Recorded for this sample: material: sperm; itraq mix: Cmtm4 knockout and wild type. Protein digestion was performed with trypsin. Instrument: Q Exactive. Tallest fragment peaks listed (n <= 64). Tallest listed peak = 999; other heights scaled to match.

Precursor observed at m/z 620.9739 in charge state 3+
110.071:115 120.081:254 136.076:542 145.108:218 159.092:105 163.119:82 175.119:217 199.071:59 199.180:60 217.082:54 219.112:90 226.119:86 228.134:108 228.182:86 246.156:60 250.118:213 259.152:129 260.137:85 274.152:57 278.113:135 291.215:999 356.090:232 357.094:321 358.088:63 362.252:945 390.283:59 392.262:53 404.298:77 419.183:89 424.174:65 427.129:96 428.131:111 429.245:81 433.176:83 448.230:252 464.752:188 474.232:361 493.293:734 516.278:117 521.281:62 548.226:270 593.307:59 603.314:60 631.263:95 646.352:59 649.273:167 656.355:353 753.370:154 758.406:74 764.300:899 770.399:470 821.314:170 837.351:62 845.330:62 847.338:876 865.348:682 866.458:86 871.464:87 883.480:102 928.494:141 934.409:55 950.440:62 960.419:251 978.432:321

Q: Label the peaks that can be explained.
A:
mz,ion
291.215,y(1)+ +K(+144.10)
362.252,y(2)+ +A
493.293,y(3)+ +M
656.355,y(4)+ +Y
770.399,y(5)+ +N
883.480,y(6)+ +I
259.152,b(1)+ +(+144.10)-N
419.183,b(2)+ +C(+57.02)
548.226,b(3)+ +E
649.273,b(4)+ +T
764.300,b(5)+ +D
865.348,b(6)+ +T
978.432,b(7)+ +L
753.370,y(5)-NH3+
866.458,y(6)-NH3+
631.263,b(4)-H2O+
847.338,b(6)-H2O+
960.419,b(7)-H2O+
837.351,a(6)+
950.440,a(7)+
199.071,int(TD-H2O)
217.082,int(TD)
228.134,int(IN)
250.118,int(NY-CO)
278.113,int(NY)
136.076,immonium Y
145.108,whole tag

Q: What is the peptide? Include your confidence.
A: (+144.10)-NC(+57.02)ETDTLINYMAK(+144.10), 0.99

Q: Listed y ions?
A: y1, y2, y3, y4, y5 and y6.

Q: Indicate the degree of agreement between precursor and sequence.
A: A theoretical m/z of 620.9740 puts the error at -0.1 ppm.